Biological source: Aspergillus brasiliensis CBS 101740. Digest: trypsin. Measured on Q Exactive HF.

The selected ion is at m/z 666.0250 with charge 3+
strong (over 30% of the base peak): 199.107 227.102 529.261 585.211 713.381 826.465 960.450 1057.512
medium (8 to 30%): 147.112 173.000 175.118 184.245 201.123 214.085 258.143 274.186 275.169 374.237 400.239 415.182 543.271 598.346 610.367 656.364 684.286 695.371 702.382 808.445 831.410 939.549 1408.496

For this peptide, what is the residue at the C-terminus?
It is lysine (K).

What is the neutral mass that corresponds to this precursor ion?
1995.053 Da, calculated as (m/z − 1.00728) × 3.

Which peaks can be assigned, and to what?
147.112 y1, 199.107 int(PE-CO), 227.102 int(PE), 258.143 y2-NH3, 275.169 y2, 374.237 y3, 415.182 int(ADDL), 529.261 y9++, 585.211 int(PEEND), 598.346 b6, 695.371 b7-H2O, 702.382 y6, 713.381 b7, 808.445 b8-H2O, 826.465 b8, 831.410 y7, 939.549 b9, 960.450 y8, 1057.512 y9

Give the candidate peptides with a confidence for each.
LGLKADDLIPEENDVVQK
ID confidence: firm

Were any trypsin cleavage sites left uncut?
Count: 1. Location: after K4.